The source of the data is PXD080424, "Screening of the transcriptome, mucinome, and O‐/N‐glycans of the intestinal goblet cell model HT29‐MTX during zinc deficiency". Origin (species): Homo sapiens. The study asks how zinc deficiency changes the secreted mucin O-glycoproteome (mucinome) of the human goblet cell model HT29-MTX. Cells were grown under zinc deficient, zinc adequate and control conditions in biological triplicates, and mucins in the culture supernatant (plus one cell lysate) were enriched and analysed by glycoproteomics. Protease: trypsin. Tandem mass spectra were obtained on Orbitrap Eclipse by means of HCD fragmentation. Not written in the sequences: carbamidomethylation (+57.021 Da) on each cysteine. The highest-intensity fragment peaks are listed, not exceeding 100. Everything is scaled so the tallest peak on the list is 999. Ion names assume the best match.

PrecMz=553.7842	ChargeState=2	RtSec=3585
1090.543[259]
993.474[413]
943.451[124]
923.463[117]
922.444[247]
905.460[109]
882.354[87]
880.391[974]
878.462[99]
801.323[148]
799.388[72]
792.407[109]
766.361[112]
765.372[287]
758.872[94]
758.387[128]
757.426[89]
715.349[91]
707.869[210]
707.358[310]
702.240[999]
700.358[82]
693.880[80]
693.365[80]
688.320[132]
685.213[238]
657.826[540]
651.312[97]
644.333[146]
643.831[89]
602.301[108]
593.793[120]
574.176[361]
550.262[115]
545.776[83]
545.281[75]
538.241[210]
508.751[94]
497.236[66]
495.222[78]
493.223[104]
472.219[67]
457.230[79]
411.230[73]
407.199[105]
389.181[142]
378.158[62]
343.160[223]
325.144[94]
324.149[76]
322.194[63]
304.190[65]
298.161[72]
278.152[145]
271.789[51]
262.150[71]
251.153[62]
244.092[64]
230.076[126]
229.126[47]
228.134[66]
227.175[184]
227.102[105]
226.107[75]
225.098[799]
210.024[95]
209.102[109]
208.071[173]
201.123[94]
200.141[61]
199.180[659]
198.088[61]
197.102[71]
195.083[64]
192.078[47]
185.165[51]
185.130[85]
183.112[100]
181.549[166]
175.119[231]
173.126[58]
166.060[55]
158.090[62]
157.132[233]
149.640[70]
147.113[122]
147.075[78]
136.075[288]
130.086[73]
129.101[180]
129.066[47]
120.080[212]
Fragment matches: y1-H2O 129.101; y1-NH3 130.086; y1 147.113; a2 199.180; b2 227.175; y2 278.152; internal LDN 343.160; y3-H2O 389.181; y3 407.199; y8(2+) 497.236; y4 538.241; y5 651.312; b6 700.358; y6 765.372; y7 880.391; y8 993.474
Assignment: ILDNLMEMK (99%)
Precursor mass error: +2.4 ppm
Bonds covered: 8 of 8
From protein: Sec1 family domain-containing protein 1 (SCFD1, Q8WVM8)
Residues: 550-558
Protein's organism: Homo sapiens